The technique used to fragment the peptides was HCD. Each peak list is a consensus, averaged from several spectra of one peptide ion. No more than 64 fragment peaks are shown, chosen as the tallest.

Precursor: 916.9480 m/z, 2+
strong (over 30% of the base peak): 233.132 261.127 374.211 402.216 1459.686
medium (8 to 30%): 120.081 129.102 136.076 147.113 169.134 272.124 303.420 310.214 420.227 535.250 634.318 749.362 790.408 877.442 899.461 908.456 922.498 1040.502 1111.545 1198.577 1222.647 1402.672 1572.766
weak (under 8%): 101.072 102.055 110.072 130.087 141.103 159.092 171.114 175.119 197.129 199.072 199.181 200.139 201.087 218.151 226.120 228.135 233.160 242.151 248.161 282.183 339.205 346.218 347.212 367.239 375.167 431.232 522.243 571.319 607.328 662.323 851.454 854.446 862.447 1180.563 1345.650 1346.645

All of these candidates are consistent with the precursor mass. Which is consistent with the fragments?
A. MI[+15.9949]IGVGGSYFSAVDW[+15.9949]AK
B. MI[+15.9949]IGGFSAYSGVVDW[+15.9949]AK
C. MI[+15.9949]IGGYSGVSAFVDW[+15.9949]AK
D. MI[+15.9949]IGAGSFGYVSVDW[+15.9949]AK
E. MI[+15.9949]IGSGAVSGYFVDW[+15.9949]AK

Pick B, MI[+15.9949]IGGFSAYSGVVDW[+15.9949]AK.

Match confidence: confident
Peak labels:
- Imm-F, 120.081
- y1-H2O, 129.102
- y1-NH3, 130.087
- Imm-Y, 136.076
- y1, 147.113
- Imm-W, 159.092
- internal IG, 171.114
- y2-H2O, 200.139
- y2, 218.151
- internal IGG, 228.135
- a2, 233.132
- b2, 261.127
- a3, 346.218
- b3, 374.211
- y3-H2O, 402.216
- y3, 420.227
- b4, 431.232
- y4, 535.250
- y5, 634.318
- y7, 790.408
- y8, 877.442
- y9, 1040.502
- y10, 1111.545
- y11-H2O, 1180.563
- y11, 1198.577
- y12, 1345.650
- y12 iso1, 1346.645
- y13, 1402.672
- y14, 1459.686
- y15, 1572.766